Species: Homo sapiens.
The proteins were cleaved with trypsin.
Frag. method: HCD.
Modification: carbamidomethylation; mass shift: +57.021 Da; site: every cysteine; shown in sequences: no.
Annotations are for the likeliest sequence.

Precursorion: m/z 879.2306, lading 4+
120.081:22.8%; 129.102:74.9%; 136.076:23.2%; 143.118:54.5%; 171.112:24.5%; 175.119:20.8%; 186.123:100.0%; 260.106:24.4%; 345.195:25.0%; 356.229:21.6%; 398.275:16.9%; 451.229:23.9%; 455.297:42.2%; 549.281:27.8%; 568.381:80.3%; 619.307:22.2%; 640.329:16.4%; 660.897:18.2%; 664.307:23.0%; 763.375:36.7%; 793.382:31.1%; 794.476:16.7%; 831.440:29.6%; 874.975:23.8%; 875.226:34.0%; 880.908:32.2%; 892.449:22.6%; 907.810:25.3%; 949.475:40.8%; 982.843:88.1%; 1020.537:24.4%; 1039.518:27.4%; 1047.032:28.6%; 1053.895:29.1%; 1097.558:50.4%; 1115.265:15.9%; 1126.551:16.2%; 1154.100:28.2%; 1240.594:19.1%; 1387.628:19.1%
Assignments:
imm F: 120.081
a2: 143.118
b2: 171.112
y1: 175.119
internal GK: 186.123
internal GMA: 260.106
b4: 356.229
internal GKVI: 398.275
b5: 455.297
y4: 549.281
b6: 568.381
internal PELN[Deamidated]GK: 640.329
b13(2+): 660.897
y5: 664.307
y6: 763.375
b8: 794.476
y23(3+): 831.440
prec-17(4+): 874.975
prec-17(4+) isotope: 875.226
y8: 949.475
y27(3+): 982.843
y28(3+): 1020.537
y19(2+): 1047.032
y20(2+): 1097.558
y31(3+): 1115.265
y21(2+): 1154.100
Proposed peptide: AVGKVIPELN[Deamidated]GKLTGMAFRVPTANVSVVDLTCR (confidence 0.90)
Mods: deamidation on N10
Calculated monoisotopic mass: 3512.8847 Da
Precursor mass error: +2.4 ppm
Bond coverage: 14 of 32
Measured neutral mass: 3512.893 Da
Residues whose order the peaks leave open: A1-V2, G3-K4, P7-E8, L9-N10, G11-K12, G15-V25, S26-V27, L30-C32